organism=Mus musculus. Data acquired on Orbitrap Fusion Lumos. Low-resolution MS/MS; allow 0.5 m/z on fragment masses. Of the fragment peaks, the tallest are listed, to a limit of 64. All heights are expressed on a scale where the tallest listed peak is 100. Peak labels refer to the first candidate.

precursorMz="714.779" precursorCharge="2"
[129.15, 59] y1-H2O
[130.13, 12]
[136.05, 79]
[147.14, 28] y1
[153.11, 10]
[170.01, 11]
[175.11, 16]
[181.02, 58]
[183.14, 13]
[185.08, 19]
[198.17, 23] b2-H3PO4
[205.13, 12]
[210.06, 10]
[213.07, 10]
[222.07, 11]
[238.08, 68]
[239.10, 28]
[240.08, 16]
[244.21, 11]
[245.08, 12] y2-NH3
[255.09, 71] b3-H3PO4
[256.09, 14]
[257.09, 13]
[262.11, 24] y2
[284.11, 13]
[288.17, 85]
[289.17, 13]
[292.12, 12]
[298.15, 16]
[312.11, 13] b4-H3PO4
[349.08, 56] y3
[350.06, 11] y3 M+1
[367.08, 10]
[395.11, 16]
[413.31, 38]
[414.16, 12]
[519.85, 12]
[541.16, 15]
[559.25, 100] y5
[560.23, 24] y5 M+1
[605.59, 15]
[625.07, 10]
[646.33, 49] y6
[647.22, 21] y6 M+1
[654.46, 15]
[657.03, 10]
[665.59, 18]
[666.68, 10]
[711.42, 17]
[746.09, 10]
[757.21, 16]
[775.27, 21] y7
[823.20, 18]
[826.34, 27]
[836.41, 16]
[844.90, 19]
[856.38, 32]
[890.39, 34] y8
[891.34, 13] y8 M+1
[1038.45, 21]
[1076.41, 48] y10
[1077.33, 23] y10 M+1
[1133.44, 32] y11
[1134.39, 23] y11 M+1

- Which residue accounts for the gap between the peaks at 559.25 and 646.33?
  Subtraction gives 87.08, which matches the residue mass of serine (S) (87.03).

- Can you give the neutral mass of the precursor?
  1427.543 Da. Working: subtract the proton mass 1.00728 from the m/z, then multiply by 2.

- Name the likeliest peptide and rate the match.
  {"S[Phospho]QGGEDESPLSDK": 0.99}

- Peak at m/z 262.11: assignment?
  The peak at m/z 262.11 comes from y2, that is, the last 2 residues (DK), charge 1+.

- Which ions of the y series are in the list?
  y1, y2, y3, y5, y6, y7, y8, y10 and y11.